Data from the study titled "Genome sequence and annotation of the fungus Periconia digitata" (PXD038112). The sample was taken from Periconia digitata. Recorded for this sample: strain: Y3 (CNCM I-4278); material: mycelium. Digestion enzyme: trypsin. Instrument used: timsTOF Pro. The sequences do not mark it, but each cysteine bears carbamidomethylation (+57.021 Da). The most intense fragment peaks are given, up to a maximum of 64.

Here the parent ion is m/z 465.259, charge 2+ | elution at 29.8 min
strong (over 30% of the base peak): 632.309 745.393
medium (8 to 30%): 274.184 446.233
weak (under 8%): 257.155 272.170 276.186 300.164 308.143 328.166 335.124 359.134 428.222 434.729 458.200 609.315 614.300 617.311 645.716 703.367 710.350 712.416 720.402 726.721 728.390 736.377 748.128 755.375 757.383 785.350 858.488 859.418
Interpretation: ALLWGDVR
Conf.: almost certain
Formula: C43H68N12O11
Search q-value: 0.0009
Neutral mass: 928.503 Da
Peptide ends: one end was not made by the enzyme
Order not shown by the fragments: G5-D6, V7-R8
Labelled peaks:
274.184	y2+ +VR
446.233	y4+ +GD
632.309	y5+ +W
745.393	y6+ +L
858.488	y7+ +L
257.155	y2-NH3+
428.222	y4-H2O+
614.300	y5-H2O+
308.143	y5-NH3++
359.134	WGD internal
458.200	WGDV internal